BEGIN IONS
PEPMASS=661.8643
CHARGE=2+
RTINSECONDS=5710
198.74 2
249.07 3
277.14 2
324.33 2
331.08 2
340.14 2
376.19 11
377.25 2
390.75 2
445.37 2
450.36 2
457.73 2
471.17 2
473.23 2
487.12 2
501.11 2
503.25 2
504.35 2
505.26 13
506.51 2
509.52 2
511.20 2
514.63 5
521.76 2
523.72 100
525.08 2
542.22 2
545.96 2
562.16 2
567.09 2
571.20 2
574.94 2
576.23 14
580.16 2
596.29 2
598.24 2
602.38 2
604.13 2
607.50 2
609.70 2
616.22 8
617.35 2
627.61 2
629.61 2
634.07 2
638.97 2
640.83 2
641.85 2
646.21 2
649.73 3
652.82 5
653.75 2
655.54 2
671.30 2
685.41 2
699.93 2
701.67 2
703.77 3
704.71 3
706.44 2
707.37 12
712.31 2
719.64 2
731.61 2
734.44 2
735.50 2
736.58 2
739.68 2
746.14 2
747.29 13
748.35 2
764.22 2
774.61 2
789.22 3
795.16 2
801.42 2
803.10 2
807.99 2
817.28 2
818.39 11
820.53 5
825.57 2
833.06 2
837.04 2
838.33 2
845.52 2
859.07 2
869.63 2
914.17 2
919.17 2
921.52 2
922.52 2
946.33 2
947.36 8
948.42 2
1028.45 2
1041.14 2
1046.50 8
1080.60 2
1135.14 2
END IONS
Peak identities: 249.07 (a2), 277.14 (b2), 376.19 (y1), 377.25 (y1 isotope), 503.25 (b4), 505.26 (y2), 523.72 (y7^2+), 576.23 (y3), 598.24 (b5-H2O), 616.22 (b5), 617.35 (b5 isotope), 652.82 (prec-H2O^2+), 707.37 (y4), 747.29 (b6), 748.35 (b6 isotope), 818.39 (b7), 820.53 (y5), 947.36 (b8), 948.42 (b8 isotope), 1046.50 (y7)
Possible sequences:
  YLPELMAEK[TMT6plex] (confident)
Monoisotopic mass: 1321.7155 Da | Precursor error: -1.1 ppm | Intensity explained: 59% | Bonds covered: 6 of 8 | Measured neutral mass: 1321.714 Da | Residues whose order the peaks leave open: Y1-L2, P3-E4

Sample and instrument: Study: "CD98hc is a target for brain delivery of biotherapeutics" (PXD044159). This sample is of Homo sapiens origin. The proteins had been digested by trypsin. The mass spectrometer used was Orbitrap Fusion, with CID as the fragmentation method. Low-resolution MS/MS; allow 0.5 m/z on fragment masses.